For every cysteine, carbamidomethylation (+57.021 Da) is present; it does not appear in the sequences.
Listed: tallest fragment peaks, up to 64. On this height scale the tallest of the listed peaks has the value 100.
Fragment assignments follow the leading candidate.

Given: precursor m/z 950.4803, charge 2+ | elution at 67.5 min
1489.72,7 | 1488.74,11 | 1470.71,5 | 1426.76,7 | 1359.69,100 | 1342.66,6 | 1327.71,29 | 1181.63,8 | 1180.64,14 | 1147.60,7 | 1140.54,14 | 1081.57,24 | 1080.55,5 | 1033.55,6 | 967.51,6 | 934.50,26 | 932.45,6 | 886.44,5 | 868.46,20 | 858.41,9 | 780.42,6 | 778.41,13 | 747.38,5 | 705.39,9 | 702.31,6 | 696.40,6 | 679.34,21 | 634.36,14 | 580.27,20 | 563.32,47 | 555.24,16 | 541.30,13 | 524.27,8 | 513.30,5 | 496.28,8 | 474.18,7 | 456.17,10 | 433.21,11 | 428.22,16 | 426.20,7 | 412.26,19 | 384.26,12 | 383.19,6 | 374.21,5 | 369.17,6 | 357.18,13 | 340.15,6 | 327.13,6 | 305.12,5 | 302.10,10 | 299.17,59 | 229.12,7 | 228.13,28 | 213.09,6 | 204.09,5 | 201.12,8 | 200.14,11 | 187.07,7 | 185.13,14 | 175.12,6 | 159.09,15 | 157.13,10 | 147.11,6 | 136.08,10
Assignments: 563.32 y_5+ | 1327.71 y_12+ | 1081.57 y_10+ | 868.46 y_8+ | 555.24 b_6-H2O+ | 1180.64 y_11+ | 634.36 y_6+ | 541.30 y_10++ | 136.08 imm. Y | 456.17 b_5-H2O+ | 302.10 b_3+ | 705.39 y_7+ | 1426.76 y_13+ | 187.07 b_2+ | 474.18 b_5+ | 702.31 b_7-H2O+ | 147.11 y_1+ | 967.51 y_9+
What it could be:
- GEDATVFVNVYAAPAFTK, 99%
Formula: C88H130N20O27; Theoretical neutral mass: 1898.9414 Da; Precursor mass error: +2.4 ppm; Bond coverage: 12 of 17; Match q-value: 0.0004; Protein: Ig-like domain-containing protein (PSYICH_LOCUS13445, A0A9P0DAI8); Position in protein: 413-430; Neutral mass: 1898.946 Da; Stretches of unproven order: G1-E2, A4-T5, P14-T17

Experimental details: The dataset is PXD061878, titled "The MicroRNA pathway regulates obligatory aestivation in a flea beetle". The sample is from Psylliodes chrysocephalus. The sample: material: whole body, adult females (pool of 4). The proteins were cleaved with trypsin. Instrument = Q Exactive; fragmentation = HCD.